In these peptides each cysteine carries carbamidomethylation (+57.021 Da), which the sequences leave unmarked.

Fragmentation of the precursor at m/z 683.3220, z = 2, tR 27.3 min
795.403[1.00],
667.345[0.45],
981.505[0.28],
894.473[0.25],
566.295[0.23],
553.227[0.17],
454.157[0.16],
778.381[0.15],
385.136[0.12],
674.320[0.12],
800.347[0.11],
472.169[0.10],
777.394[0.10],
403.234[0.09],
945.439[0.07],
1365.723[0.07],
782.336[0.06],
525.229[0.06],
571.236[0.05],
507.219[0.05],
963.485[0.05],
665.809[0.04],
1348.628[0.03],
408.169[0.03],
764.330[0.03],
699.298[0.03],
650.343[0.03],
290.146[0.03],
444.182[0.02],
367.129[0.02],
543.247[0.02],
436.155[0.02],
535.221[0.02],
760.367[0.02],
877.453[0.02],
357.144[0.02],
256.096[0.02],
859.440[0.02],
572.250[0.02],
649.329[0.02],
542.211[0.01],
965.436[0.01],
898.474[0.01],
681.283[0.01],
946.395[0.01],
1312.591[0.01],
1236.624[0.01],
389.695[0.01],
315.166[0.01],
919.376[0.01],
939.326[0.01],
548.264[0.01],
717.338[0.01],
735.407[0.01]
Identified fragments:
mz,ion
290.146,y2
403.234,y3
566.295,y4
667.345,y5
795.403,y6
894.473,y7
981.505,y8
256.096,b3
385.136,b4
472.169,b5
571.236,b6
699.298,b7
800.347,b8
649.329,y5-H2O
777.394,y6-H2O
778.381,y6-NH3
389.695,y6-NH3++
877.453,y7-NH3
963.485,y8-H2O
367.129,b4-H2O
454.157,b5-H2O
553.227,b6-H2O
681.283,b7-H2O
782.336,b8-H2O
946.395,b9-NH3
357.144,a4
543.247,a6
674.320,precursor-H2O++
315.166,SVQ internal
Suggested sequence: [-17.0265]-QSGESVQTYLDR
Conf.: 99%
Could also be: none
Matched intensity: 85%; Cleavages seen: 8 of 11; Measured neutral mass: 1364.629 Da; Residues whose order the peaks leave open: Q1-G3, D11-R12

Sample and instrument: The origin of the sample is Phytophthora nicotianae. The sample: material: zoospore flagella membrane fraction; time: zoospore stage; medium: V8 liquid medium, then 2% water agar for 7 days, zoospores released in water; extract: membrane-enriched (Mem-PER), SDS-PAGE gel band in-gel tryptic digest. Digest: trypsin. The instrument in this experiment was timsTOF Pro.